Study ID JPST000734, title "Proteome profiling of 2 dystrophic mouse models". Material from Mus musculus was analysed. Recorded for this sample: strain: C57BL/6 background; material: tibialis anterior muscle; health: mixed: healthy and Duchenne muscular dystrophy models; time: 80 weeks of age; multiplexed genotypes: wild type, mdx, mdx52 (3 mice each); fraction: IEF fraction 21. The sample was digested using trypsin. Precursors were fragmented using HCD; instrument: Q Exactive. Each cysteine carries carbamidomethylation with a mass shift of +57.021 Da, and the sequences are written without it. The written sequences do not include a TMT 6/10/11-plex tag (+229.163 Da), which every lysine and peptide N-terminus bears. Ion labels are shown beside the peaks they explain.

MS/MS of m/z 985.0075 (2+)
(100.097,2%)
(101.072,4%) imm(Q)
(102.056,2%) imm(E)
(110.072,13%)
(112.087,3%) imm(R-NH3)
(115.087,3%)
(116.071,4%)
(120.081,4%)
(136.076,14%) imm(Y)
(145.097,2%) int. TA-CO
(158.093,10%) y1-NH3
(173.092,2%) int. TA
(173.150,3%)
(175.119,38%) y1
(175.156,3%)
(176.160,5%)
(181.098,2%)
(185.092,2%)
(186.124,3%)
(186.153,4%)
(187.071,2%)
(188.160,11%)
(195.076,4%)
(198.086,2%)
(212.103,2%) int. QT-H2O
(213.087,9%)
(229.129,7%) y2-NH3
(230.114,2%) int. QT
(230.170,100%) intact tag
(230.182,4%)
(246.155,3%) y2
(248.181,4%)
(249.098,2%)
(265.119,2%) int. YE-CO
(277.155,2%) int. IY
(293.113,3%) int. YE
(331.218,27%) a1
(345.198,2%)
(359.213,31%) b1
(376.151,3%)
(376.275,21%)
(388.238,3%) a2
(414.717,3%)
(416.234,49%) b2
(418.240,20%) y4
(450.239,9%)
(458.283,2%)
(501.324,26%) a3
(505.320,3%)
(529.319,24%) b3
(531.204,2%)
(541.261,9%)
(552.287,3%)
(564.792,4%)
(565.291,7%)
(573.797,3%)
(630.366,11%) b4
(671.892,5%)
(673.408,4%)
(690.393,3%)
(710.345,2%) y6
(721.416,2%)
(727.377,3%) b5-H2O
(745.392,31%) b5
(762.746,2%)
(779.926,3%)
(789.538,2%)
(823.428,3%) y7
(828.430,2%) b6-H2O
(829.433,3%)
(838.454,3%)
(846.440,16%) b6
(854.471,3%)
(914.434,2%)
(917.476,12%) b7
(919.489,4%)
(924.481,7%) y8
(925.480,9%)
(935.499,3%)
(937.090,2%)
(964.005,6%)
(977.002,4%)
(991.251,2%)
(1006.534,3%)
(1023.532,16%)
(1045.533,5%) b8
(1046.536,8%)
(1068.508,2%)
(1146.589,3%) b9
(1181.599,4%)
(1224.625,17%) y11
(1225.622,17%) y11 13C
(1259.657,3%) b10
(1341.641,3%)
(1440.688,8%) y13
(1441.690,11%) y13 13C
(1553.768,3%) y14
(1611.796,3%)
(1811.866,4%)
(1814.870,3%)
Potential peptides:
#1 EGITDTAQTIYETAAR (0.99)
Modifications: only the fixed ones
Chemical formula: C81[13C]4H138N21[15N]O31
Calculated monoisotopic mass: 1968.0003 Da
Explained intensity: 67%
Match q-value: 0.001
Protein match: Autophagy-related protein 2 homolog B (Atg2b, Q80XK6)
Protein's organism: Mus musculus
Precursor neutral mass: 1968.000 Da
Order not shown by the fragments: Y11-E12, T13-A14